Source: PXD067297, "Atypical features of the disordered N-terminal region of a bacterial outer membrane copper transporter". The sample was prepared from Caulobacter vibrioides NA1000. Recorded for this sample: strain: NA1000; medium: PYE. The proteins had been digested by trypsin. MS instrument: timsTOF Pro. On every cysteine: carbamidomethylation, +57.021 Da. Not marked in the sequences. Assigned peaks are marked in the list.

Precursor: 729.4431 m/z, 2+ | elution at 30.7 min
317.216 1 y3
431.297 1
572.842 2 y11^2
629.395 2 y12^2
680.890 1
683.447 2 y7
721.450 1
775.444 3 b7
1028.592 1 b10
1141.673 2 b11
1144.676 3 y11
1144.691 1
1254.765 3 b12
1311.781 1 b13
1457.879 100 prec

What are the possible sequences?
VTIYAARPGVIIGK - 99%

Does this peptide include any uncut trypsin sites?
None present.